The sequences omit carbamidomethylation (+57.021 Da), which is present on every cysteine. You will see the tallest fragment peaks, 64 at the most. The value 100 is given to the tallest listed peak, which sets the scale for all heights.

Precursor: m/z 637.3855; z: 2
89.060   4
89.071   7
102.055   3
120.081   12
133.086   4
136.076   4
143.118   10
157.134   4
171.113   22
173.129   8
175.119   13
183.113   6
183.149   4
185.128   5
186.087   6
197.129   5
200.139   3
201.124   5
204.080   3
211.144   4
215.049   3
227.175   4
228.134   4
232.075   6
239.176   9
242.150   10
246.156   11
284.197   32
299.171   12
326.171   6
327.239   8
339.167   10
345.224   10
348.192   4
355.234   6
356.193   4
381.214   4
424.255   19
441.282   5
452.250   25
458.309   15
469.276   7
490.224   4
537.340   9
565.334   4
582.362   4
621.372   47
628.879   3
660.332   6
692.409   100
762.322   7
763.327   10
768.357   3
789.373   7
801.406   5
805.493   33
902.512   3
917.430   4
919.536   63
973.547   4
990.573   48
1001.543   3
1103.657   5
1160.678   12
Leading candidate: LGLANLAYLVAR
Estimated probability: 0.99
Close rivals: none found
Mods: none
Elemental formula: C59H100N16O15
Monoisotopic mass: 1272.7554 Da
Precursor mass error: +0.8 ppm
Bonds covered: 11 of 11
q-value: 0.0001
Taxon: Synechocystis sp.
Measured neutral mass: 1272.756 Da
Ion assignments: 136.076 imm Y, 143.118 a2, 157.134 int LA-CO, 171.113 b2, 175.119 y1, 185.128 int LA, 186.087 int AN, 200.139 int NL-CO, 228.134 int NL, 242.150 int GLA, 246.156 y2, 284.197 b3, 299.171 int LAN, 327.239 a4, 345.224 y3, 348.192 int LAY, 355.234 b4, 356.193 int GLAN, 441.282 y4-NH3, 452.250 b5-NH3, 458.309 y4, 469.276 b5, 565.334 b6-NH3, 582.362 b6, 621.372 y5, 692.409 y6, 805.493 y7, 902.512 y8-NH3, 919.536 y8, 973.547 y9-NH3, 990.573 y9, 1103.657 y10, 1160.678 y11

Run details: Species of origin: Synechocystis sp. PCC 6803 substr. GT-I. Conditions of this sample: strain: PCC 6803 substrain GT-I; material: cells; medium: BG-11; setting: turbidostat photobioreactor, artificial day-night light regime, 7% CO2. Enzymatic digestion was performed using trypsin. Instrument: Q Exactive HF, HCD.